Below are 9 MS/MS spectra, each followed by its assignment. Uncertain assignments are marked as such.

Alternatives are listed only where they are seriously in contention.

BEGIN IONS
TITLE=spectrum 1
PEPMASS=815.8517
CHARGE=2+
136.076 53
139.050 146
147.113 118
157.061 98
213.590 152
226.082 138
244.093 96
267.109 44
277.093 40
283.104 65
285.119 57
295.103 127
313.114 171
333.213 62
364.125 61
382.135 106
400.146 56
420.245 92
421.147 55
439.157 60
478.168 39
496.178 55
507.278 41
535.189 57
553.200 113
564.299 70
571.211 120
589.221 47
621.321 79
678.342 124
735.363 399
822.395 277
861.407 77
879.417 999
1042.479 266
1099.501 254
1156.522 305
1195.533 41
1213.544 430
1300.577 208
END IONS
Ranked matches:
* (+42.01)-GGSSSGGGYGSGGGGSSSVK: 70%
Fragment assignments: y1+ at 147.113; y3+ at 333.213; y4+ at 420.245; y5+ at 507.278; y6+ at 564.299; y7+ at 621.321; y8+ at 678.342; y9+ at 735.363; y10+ at 822.395; y11+ at 879.417; y12+ at 1042.479; y13+ at 1099.501; y14+ at 1156.522; y15+ at 1213.544; y16+ at 1300.577; b2+ at 157.061; b3+ at 244.093; b8+ at 589.221; y11-H2O+ at 861.407; y15-H2O+ at 1195.533; b2-H2O+ at 139.050; b3-H2O+ at 226.082; b4-H2O+ at 313.114; b5-H2O+ at 400.146; b8-H2O+ at 571.211; immonium Y at 136.076

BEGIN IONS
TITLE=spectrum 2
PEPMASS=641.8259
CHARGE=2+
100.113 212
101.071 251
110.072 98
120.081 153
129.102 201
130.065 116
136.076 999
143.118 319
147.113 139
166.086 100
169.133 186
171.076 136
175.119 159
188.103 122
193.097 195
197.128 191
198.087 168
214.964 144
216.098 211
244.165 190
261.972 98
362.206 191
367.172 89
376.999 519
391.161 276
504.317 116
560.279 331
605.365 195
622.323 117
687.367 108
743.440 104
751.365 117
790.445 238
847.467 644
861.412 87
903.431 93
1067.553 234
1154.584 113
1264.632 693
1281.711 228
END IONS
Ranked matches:
* QSGYGGQTKPIF: 99%
Fragment assignments: y1+ at 166.086; y4+ at 504.317; y5+ at 605.365; y7+ at 790.445; y8+ at 847.467; y10+ at 1067.553; y11+ at 1154.584; b2+ at 216.098; b2-H2O+ at 198.087; a1+ at 101.071; a2+ at 188.103; immonium F at 120.081; immonium Y at 136.076

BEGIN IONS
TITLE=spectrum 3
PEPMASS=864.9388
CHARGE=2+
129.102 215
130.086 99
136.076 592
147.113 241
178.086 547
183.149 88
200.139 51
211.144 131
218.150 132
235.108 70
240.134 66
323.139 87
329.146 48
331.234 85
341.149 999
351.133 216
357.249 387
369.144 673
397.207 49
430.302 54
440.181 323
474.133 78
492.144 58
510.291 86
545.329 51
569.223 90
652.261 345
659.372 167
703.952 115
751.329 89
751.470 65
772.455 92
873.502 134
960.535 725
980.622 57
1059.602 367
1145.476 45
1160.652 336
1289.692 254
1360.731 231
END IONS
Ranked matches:
* (+42.01)-YYAETVSTLNDVLAK: 75%
Fragment assignments: y1+ at 147.113; y2+ at 218.150; y3+ at 331.234; y4+ at 430.302; y5+ at 545.329; y6+ at 659.372; y7+ at 772.455; y8+ at 873.502; y9+ at 960.535; y10+ at 1059.602; y11+ at 1160.652; y12+ at 1289.692; y13+ at 1360.731; b2+ at 369.144; b3+ at 440.181; b4+ at 569.223; y1-H2O+ at 129.102; y1-NH3+ at 130.086; y2-H2O+ at 200.139; b2-H2O+ at 351.133; b5-H2O+ at 652.261; b6-H2O+ at 751.329; a1+ at 178.086; a2+ at 341.149; int. YA at 235.108; int. NDV at 329.146; immonium Y at 136.076

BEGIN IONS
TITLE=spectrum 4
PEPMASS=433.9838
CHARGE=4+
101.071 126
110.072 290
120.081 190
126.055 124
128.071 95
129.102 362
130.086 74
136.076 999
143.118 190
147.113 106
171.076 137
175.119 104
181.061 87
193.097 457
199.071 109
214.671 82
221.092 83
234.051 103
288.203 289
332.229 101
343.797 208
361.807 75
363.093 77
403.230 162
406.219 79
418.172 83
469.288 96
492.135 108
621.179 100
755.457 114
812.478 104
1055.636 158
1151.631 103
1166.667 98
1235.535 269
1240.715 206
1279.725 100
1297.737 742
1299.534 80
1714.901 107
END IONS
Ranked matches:
* QSGYGGQTKPIFHK(+57.02)K: 40%
Fragment assignments: y1+ at 147.113; y2+ at 332.229; y3+ at 469.288; y8+ at 1055.636; y10+ at 1240.715; y11+ at 1297.737; y1-H2O+ at 129.102; y1-NH3+ at 130.086; y9-NH3+ at 1166.667; y11-H2O+ at 1279.725; b2-NH3+ at 199.071; b4-H2O+ at 418.172; a1+ at 101.071; int. GY-CO at 193.097; int. GY at 221.092; immonium H at 110.072; immonium F at 120.081; immonium Y at 136.076

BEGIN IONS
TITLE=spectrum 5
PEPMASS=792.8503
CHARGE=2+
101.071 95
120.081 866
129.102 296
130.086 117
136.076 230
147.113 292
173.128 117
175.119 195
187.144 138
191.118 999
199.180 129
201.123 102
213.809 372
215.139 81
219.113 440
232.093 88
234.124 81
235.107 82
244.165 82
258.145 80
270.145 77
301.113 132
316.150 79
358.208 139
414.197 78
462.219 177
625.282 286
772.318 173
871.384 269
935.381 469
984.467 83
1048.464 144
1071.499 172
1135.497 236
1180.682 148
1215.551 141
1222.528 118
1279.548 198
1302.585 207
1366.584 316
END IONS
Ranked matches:
* AFSGSSLYM(+15.99)YGEEK: 99%
Fragment assignments: y1+ at 147.113; y4+ at 462.219; y5+ at 625.282; y6+ at 772.318; y7+ at 935.381; y8+ at 1048.464; y9+ at 1135.497; y10+ at 1222.528; y11+ at 1279.548; y12+ at 1366.584; b2+ at 219.113; y1-H2O+ at 129.102; y1-NH3+ at 130.086; y2-H2O+ at 258.145; y7-CH4SO+ at 871.384; y8-CH4SO+ at 984.467; y9-CH4SO+ at 1071.499; y11-CH4SO+ at 1215.551; y12-CH4SO+ at 1302.585; a2+ at 191.118; int. SL-CO at 173.128; int. SL at 201.123; int. SGS at 232.093; int. FS at 235.107; immonium F at 120.081; immonium Y at 136.076

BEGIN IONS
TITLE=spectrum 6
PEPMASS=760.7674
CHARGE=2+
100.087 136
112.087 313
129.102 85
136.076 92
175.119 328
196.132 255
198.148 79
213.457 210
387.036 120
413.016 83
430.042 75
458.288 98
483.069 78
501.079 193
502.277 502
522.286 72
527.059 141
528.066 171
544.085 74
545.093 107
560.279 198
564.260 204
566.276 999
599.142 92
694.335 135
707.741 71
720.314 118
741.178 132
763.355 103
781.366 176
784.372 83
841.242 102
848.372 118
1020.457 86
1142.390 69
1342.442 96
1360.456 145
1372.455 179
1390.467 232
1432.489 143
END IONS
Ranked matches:
* DDENVNSQPFM(+15.99)R with an iron(III) ion in place of three protons (+52.911 Da); the site is not settled: 80%
* DDENVNSQP(+15.99)FMR + an iron(III) ion in place of three protons (+52.911 Da) (site open): 10%
Positional isomers that this scan does not fully resolve.
Fragment assignments under the best match: y1+ at 175.119; y4+ at 566.276; y5+ at 694.335; y6+ at 781.366; b3+ at 413.016; b4+ at 527.059; y4-CH4SO+ at 502.277; y6-H2O+ at 763.355; immonium R-NH3 at 112.087

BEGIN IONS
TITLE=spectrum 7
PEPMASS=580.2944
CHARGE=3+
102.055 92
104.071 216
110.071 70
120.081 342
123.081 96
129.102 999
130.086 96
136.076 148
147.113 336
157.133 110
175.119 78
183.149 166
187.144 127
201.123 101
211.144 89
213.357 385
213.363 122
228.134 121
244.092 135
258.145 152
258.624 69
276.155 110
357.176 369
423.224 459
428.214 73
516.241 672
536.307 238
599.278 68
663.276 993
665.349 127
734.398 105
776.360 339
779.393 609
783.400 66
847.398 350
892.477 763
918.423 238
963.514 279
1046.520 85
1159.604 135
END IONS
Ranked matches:
* KSN(+0.98)GQM(+15.99)LAINEIFEK: 85%
* KSNGQ(+0.98)M(+15.99)LAINEIFEK: 10%
Positional isomers that this scan does not fully resolve.
Fragment assignments under the best match: y1+ at 147.113; y2+ at 276.155; y3+ at 423.224; y4+ at 536.307; y5+ at 665.349; y6+ at 779.393; y7+ at 892.477; y8+ at 963.514; b5+ at 516.241; b5++ at 258.624; b6+ at 663.276; b7+ at 776.360; b8+ at 847.398; y1-H2O+ at 129.102; y1-NH3+ at 130.086; y2-H2O+ at 258.145; b6-CH4SO+ at 599.278; b8-CH4SO+ at 783.400; int. IN at 228.134; int. NE at 244.092; int. INE at 357.176; int. AINE at 428.214; immonium E at 102.055; immonium F at 120.081

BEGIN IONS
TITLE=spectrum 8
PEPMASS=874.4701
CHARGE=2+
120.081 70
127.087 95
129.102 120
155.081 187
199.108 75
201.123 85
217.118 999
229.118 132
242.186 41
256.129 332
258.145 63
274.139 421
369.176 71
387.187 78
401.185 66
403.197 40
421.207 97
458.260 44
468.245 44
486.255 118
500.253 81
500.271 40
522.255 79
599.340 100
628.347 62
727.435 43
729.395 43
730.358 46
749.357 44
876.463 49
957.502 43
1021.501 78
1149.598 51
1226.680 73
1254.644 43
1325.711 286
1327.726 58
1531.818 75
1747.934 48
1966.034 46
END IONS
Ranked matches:
* VETGVLKPGM(+15.99)VVTFGPT: 50%
* VETGVLKP(+15.99)GMVVTFGPT: 45%
Positional isomers that this scan does not fully resolve.
Fragment assignments under the best match: y2+ at 217.118; y3+ at 274.139; y4+ at 421.207; y5+ at 522.255; y10+ at 1021.501; y11+ at 1149.598; b2+ at 229.118; b4+ at 387.187; b5+ at 486.255; b6+ at 599.340; b7+ at 727.435; b12+ at 1226.680; b13+ at 1327.726; b15+ at 1531.818; y2-H2O+ at 199.108; y3-H2O+ at 256.129; y4-H2O+ at 403.197; y10-CH4SO+ at 957.502; b4-H2O+ at 369.176; b5-H2O+ at 468.245; b14-NH3++ at 729.395; a2+ at 201.123; a5+ at 458.260; precursor+ at 1747.934; int. PG-CO at 127.087; int. PG at 155.081; int. LK at 242.186; int. TGV at 258.145; int. PGM(+15.99)V at 401.185; int. PGM(+15.99)VV at 500.253; immonium F at 120.081

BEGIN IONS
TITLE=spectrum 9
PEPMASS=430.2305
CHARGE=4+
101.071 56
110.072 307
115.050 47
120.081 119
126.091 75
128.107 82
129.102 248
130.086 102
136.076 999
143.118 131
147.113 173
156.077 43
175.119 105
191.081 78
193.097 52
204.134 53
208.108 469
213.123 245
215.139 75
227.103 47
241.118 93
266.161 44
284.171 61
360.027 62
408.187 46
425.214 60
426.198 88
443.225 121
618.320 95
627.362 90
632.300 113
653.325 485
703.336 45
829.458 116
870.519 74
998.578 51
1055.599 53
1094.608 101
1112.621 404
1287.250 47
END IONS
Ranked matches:
* (+42.01)-KQSGYGGQTKPIFHK: 75%
* K(+42.01)QSGYGGQTKPIFHK: 10%
Positional isomers that this scan does not fully resolve.
Fragment assignments under the best match: y1+ at 147.113; y2+ at 284.171; y7+ at 870.519; y8+ at 998.578; y9+ at 1055.599; y10+ at 1112.621; b4+ at 443.225; y1-H2O+ at 129.102; y1-NH3+ at 130.086; y2-H2O+ at 266.161; y10-H2O+ at 1094.608; b4-H2O+ at 425.214; b4-NH3+ at 426.198; a1+ at 143.118; int. GG at 115.050; immonium Q at 101.071; immonium H at 110.072; immonium F at 120.081; immonium Y at 136.076

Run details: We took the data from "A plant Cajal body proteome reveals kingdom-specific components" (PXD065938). The origin of the sample is Nicotiana benthamiana. Enzymatic digestion was performed using trypsin. Where isotope peaks gave a fragment's charge, it was converted to its singly charged m/z.